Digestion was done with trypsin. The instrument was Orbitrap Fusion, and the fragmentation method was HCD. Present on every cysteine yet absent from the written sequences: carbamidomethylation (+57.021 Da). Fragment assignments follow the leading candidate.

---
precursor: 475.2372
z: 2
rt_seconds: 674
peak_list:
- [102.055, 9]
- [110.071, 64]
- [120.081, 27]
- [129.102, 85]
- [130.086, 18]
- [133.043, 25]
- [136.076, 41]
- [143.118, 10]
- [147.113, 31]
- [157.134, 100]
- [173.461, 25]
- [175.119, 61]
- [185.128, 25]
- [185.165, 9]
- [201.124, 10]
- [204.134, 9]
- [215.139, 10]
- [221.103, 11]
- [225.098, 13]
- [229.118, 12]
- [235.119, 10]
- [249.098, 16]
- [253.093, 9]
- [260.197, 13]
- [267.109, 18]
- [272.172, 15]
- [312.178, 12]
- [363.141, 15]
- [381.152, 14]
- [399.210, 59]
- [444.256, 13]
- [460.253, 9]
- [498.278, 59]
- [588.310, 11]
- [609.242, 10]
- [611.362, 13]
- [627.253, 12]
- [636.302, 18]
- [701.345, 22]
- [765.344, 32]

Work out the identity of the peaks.
  147.11 y1 +K
  260.20 y2 +I
  636.30 y6
  765.34 y7 +E
  185.13 b2 +AI
  129.10 y1-H2O
  130.09 y1-NH3
  701.35 y7-CH4SO
  157.13 a2
  102.06 imm E

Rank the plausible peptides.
{"AIEGGM(+15.99)DIK": "98%"}

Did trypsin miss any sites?
Missed cleavages: none.

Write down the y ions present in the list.
y1, y2, y6 and y7.

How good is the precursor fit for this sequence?
The expected m/z is 475.2366, making the error +1.3 ppm.